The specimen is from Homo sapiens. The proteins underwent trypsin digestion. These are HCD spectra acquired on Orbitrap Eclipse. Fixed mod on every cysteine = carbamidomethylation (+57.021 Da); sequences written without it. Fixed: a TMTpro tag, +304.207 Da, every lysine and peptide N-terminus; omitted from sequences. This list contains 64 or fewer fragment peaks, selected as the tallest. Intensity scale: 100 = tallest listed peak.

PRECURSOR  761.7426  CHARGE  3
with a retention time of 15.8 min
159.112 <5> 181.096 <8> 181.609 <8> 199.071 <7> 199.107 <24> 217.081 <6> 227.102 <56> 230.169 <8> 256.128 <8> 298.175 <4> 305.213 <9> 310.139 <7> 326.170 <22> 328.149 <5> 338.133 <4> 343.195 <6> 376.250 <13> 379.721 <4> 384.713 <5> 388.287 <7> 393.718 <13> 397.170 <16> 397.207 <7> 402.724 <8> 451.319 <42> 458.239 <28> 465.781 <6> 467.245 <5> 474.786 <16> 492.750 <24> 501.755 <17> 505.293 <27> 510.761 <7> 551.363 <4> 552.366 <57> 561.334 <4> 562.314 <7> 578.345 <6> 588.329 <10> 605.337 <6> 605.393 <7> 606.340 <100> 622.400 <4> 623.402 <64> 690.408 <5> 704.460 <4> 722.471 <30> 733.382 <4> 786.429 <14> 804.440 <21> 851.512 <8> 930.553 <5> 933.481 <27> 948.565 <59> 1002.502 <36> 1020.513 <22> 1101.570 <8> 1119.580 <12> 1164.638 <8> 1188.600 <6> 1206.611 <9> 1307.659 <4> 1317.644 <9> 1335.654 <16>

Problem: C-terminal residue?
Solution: K, that is, lysine.

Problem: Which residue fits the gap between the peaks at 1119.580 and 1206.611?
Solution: The observed gap, 87.031, agrees with the residue mass of serine (S), 87.032.

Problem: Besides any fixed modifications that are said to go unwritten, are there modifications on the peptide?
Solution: No, there is none to report.

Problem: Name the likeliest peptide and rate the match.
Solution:
1. AETPTESVSEPEVATK (secure)

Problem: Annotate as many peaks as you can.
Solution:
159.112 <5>[?] 181.096 <8>[internal-TP-H2O] 181.609 <8>[?] 199.071 <7>[internal-ES-H2O] 199.107 <24>[internal-TP] 217.081 <6>[internal-ES] 227.102 <56>[internal-EP] 230.169 <8>[?] 256.128 <8>[?] 298.175 <4>[?] 305.213 <9>[cleaved tag] 310.139 <7>[internal-ETP-H2O] 326.170 <22>[internal-PEV] 328.149 <5>[internal-ETP] 338.133 <4>[?] 343.195 <6>[?] 376.250 <13>[b1+] 379.721 <4>[?] 384.713 <5>[?] 388.287 <7>[?] 393.718 <13>[?] 397.170 <16>[?] 397.207 <7>[internal-PEVA] 402.724 <8>[?] 451.319 <42>[y1+] 458.239 <28>[?] 465.781 <6>[y6-H2O++] 467.245 <5>[?] 474.786 <16>[y6++] 492.750 <24>[?] 501.755 <17>[?] 505.293 <27>[b2+] 510.761 <7>[?] 551.363 <4>[?] 552.366 <57>[y2+] 561.334 <4>[?] 562.314 <7>[?] 578.345 <6>[a3+] 588.329 <10>[b3-H2O+] 605.337 <6>[?] 605.393 <7>[y3-H2O+] 606.340 <100>[b3+] 622.400 <4>[?] 623.402 <64>[y3+] 690.408 <5>[?] 704.460 <4>[y4-H2O+] 722.471 <30>[y4+] 733.382 <4>[?] 786.429 <14>[b5-H2O+] 804.440 <21>[b5+] 851.512 <8>[y5+] 930.553 <5>[y6-H2O+] 933.481 <27>[b6+] 948.565 <59>[y6+] 1002.502 <36>[b7-H2O+] 1020.513 <22>[b7+] 1101.570 <8>[b8-H2O+] 1119.580 <12>[b8+] 1164.638 <8>[y8+] 1188.600 <6>[b9-H2O+] 1206.611 <9>[b9+] 1307.659 <4>[a10+] 1317.644 <9>[b10-H2O+] 1335.654 <16>[b10+]

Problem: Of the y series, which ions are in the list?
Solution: y1, y2, y3, y4, y5, y6 and y8.

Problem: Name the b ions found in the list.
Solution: b1, b2, b3, b5, b6, b7, b8, b9 and b10.

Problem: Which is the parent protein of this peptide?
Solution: DNA ligase 1 (LIG1, P18858), residues 193 to 208.

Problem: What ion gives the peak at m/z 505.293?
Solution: Peak at m/z 505.293, assigned b2+: the first 2 residues (AE), charge 1+.